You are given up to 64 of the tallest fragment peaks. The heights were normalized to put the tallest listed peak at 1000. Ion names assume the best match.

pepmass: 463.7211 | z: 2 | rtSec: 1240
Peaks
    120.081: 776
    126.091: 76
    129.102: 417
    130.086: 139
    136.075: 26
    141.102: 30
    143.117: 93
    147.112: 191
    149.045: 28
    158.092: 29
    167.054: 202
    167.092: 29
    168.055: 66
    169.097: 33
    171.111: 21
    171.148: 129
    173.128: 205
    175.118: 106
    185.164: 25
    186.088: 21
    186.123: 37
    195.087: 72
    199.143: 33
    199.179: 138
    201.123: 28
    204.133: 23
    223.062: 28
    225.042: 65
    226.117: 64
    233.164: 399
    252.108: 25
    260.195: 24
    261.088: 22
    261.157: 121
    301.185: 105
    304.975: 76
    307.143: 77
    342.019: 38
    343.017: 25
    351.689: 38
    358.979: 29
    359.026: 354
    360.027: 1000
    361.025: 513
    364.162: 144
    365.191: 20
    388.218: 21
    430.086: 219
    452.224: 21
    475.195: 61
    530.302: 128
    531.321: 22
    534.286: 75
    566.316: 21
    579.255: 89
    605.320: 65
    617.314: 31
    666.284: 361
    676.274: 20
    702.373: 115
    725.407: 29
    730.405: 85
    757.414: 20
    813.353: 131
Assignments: 147.112 = y1 +K, 307.143 = y2 +C(cam), 364.162 = y3 +G, 579.255 = y5 +SQ, 666.284 = y6 +S, 813.353 = y7 +F, 261.157 = b2 +LF, 129.102 = y1-H2O, 130.086 = y1-NH3, 475.195 = y4-NH3, 233.164 = a2, 120.081 = Imm-F
Peptide candidates:
#1 LFSSQGC(cam)K: 0.99
Matched intensity: 38%
Bond coverage: 6 of 7
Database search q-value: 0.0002
Organism: Mus musculus
Observed mass: 925.428 Da
Stretches of unproven order: S4-Q5

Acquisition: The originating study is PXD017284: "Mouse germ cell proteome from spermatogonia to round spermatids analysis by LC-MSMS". Sample source (organism): Mus musculus. The protease used was trypsin. Instrument and fragmentation method: Q Exactive HF, HCD.